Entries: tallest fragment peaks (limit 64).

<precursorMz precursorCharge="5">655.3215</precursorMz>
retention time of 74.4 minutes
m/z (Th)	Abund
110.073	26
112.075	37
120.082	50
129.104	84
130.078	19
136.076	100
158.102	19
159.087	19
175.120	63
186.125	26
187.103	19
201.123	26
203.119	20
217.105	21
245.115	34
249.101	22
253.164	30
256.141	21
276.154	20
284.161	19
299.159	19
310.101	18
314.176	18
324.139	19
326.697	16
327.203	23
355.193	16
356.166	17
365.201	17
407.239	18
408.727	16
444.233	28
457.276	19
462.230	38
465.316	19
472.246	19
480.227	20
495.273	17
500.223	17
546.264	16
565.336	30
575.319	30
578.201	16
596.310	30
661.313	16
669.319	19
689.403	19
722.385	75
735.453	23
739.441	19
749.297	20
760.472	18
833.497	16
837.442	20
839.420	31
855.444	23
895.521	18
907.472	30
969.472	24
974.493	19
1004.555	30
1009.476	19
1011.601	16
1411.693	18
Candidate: KYTDSPFLVELDEHGDGTYTPGKFLTADR
Match confidence: 0.60
Interpreted peaks:
ion	m/z
y1	175.120
y4	462.230
y5	575.319
y6	722.385
y7+++	284.161
y9	1004.555
H immonium	110.073
F immonium	120.082
Y immonium	136.076

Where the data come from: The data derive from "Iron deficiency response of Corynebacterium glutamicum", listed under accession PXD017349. Sample from Corynebacterium glutamicum ATCC 13032. Sample details: strain: ATCC 13032; genotype: wild type; material: cells; medium: glucose minimal medium; time: late exponential phase; treatment: regular iron; dose: 36 µM iron. The protease here was trypsin. Instrument for these spectra: TripleTOF 6600.